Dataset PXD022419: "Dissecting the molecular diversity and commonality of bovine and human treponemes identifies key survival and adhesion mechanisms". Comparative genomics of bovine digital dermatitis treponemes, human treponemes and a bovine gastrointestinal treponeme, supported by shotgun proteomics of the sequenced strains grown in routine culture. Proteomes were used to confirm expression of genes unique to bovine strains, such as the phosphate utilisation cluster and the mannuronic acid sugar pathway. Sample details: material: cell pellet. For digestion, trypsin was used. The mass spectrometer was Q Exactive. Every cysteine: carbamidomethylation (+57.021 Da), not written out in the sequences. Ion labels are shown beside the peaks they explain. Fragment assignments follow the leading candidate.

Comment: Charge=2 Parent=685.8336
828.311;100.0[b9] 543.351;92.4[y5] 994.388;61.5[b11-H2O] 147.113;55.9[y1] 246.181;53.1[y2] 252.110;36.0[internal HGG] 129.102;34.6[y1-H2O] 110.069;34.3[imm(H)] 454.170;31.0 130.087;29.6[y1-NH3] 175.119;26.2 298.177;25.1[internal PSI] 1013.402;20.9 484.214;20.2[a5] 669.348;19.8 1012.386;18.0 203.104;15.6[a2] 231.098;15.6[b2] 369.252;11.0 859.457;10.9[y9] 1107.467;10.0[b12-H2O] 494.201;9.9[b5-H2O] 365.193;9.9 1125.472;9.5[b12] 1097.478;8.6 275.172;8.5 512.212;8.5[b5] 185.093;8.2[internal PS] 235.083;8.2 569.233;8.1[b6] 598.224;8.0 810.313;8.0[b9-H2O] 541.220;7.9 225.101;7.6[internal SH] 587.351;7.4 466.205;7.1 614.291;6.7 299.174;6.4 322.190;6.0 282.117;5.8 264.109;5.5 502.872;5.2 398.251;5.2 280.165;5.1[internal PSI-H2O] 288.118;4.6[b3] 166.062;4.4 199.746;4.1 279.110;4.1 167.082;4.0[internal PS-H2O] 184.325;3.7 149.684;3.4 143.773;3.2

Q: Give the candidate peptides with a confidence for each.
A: TEGSHGGSDPSIVK [near certain, 99%]